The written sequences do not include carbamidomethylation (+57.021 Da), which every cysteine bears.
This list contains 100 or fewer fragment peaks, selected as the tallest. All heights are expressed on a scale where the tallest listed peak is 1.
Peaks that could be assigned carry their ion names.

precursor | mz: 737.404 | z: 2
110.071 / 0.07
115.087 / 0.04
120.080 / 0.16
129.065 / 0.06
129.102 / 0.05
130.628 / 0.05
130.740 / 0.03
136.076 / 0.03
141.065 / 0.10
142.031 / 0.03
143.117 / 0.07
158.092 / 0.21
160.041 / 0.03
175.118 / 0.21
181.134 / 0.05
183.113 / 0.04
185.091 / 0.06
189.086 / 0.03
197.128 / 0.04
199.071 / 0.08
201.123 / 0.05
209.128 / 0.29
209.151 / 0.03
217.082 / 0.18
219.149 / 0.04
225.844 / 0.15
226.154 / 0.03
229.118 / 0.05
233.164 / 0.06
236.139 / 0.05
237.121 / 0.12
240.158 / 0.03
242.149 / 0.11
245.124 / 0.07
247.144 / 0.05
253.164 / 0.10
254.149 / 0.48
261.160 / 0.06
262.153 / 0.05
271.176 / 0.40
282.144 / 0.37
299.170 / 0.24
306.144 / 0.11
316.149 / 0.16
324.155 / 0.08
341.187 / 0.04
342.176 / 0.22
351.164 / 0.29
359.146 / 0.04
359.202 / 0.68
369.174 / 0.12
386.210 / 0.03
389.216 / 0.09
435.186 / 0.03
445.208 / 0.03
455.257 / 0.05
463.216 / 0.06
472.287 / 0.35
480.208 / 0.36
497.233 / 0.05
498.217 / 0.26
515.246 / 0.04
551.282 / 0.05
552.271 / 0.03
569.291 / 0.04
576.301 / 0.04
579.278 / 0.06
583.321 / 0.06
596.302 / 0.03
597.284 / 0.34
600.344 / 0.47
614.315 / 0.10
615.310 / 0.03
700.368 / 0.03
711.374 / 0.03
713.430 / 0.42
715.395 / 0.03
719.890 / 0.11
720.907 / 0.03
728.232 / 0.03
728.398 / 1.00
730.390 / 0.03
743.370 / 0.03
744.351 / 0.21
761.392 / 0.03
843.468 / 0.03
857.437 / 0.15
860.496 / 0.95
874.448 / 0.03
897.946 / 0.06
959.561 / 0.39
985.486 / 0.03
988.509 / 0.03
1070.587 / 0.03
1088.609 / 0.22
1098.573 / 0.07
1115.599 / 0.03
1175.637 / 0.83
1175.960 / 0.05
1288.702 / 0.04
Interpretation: unidentified

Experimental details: The sample comes from Homo sapiens. Sample conditions: strain: Expi293F; material: purified recombinant PBAF complex bound to acetylated nucleosome; treatment: DSS cross-linking with ADP-BeF3. Digestion protease: trypsin. Data were collected with HCD fragmentation on Q Exactive.